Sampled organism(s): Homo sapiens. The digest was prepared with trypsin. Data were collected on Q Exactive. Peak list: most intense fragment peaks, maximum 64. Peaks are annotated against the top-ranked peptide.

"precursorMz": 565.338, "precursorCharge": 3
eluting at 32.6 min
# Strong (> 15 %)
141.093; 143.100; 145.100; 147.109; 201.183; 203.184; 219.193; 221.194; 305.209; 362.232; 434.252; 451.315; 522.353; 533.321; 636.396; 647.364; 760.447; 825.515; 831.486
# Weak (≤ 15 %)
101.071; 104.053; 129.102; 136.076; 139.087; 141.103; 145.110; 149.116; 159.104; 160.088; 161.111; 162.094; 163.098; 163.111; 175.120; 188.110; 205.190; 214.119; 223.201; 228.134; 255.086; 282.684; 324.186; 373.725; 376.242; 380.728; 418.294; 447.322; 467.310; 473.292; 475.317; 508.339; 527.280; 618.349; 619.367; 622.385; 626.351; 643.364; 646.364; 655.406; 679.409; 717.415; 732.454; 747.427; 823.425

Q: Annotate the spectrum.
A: 451.315 y1 | 522.353 y2 | 636.396 y3 | 434.252 b1 | 533.321 b2 | 647.364 b3 | 760.447 b4 | 831.486 b5 | 747.427 y4-NH3 | 619.367 a3 | 732.454 a4 | 101.071 imm. Q | 305.209 cleaved tag

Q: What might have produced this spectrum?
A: [iTRAQ8plex]-EVNLAVQNAK[iTRAQ8plex]
Estimated confidence: 0.99
Lower-ranked matches: n/a

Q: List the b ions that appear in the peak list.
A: b1, b2, b3, b4 and b5.

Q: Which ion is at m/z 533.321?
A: m/z: 533.321 | Ion: b2 | Description: the first 2 residues (EV), charge 1+